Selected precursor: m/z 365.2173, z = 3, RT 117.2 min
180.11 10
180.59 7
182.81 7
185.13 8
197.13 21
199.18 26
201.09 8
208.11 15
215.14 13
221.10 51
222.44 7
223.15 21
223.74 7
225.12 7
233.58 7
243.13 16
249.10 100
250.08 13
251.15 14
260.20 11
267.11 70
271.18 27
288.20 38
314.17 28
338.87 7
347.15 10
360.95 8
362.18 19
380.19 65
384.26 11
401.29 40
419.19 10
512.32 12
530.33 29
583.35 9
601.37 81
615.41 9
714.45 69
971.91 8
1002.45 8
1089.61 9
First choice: IEHIAELLR (prob. 99%)
Modifications: none
Theoretical neutral mass: 1092.6291 Da
Error: +0.8 ppm
Matched intensity: 73%
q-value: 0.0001
Order taken from the database: I1-E2, L8-R9
Ion assignments: 288.20 y(2), 401.29 y(3), 530.33 y(4), 601.37 y(5), 714.45 y(6), 243.13 b(2), 380.19 b(3), 271.18 y(2)-NH3, 384.26 y(3)-NH3, 512.32 y(4)-H2O, 583.35 y(5)-H2O, 225.12 b(2)-H2O, 362.18 b(3)-H2O, 215.14 a(2), 185.13 internal-IA, 201.09 internal-AE, 223.15 internal-HI-CO, 249.10 internal-EH-H2O, 251.15 internal-HI, 267.11 internal-EH, 314.17 internal-IAE

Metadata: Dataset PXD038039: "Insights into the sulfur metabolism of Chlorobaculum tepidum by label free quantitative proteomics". The origin of the sample is Chlorobaculum tepidum TLS. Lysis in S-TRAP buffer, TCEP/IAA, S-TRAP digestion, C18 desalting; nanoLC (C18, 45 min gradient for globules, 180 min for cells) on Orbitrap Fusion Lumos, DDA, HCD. Conditions of this sample: material: whole cell lysate; time: 20 hours post incubation. Digested with trypsin. The fragmentation method was HCD.